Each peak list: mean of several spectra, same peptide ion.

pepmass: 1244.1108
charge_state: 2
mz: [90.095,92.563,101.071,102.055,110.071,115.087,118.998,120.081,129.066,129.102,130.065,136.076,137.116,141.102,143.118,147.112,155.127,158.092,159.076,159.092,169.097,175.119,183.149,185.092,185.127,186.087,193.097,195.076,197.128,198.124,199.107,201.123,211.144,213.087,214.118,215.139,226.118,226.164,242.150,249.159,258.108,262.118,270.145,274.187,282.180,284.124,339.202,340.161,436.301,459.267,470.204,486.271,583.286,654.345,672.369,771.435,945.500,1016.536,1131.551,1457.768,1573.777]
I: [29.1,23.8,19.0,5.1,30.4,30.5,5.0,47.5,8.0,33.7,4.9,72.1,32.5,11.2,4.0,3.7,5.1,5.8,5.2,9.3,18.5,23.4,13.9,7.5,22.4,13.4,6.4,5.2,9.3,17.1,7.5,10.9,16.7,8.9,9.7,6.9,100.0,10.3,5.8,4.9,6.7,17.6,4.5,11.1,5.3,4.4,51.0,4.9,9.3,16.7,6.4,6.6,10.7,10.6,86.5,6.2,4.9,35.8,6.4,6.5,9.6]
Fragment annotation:
y1 175.12
y2 274.19
y4 459.27
y14 1457.77
y1-NH3 158.09
a2 159.08
imm Q 101.07
imm E 102.06
Candidate sequences: {"GEVVN(deam)AACAVDAGSVDQTVQLGQVR": "low"}

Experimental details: The sample originates from Escherichia coli. Fragmented using HCD.